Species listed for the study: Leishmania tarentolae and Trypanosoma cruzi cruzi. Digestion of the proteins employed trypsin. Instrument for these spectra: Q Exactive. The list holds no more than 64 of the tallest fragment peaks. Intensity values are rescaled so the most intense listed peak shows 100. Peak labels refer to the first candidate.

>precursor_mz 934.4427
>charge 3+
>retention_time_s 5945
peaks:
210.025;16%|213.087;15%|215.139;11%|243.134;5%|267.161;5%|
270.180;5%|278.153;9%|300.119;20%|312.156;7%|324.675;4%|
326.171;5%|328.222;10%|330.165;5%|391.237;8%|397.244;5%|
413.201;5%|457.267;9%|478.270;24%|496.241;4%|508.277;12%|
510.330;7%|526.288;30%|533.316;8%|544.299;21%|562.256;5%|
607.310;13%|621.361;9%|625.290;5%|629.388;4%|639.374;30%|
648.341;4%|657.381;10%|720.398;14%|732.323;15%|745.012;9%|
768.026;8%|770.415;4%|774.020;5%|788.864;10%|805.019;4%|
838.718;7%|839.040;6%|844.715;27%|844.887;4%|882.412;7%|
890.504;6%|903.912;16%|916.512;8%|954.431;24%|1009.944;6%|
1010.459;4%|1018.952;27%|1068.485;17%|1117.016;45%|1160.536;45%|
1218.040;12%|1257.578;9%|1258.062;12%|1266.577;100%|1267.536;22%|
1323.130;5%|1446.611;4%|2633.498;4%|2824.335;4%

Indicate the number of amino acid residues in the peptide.
A total of 26 residues.

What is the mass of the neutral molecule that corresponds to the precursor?
2800.306 Da, calculated as (m/z − 1.00728) × 3.

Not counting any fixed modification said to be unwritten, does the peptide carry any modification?
No reportable modification.

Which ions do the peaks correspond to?
1266.577 y23^2, 1117.016 y20^2, 1160.536 y21^2, 844.715 y23^3, 1018.952 y18^2, 954.431 y17^2, 300.119 internal PDS, 1068.485 y19^2, 903.912 y16^2, 213.087 internal PD, 732.323 y13^2, 1218.040 y22^2, 1258.062 y23-17^2, 215.139 internal EL-28, 788.864 y14^2, 1257.578 y23-18^2, 533.316 y4, 312.156 internal VET-18, 882.412 y24^3, 1009.944 y18-18^2, 270.180 b3, 330.165 internal VET, 326.171 internal IPD, 562.256 y10^2, 413.201 internal IPDS, 1323.130 y24^2, 243.134 internal EL, 267.161 y4^2, 324.675 y5^2, 648.341 y5, 1446.611 y13-17, 496.241 internal PDSPV, 1010.459 y18-17^2, 844.887 y15-17^2

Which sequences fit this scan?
{"GVIPDSPVETTELPNESEGSDDTTRR": "99%"}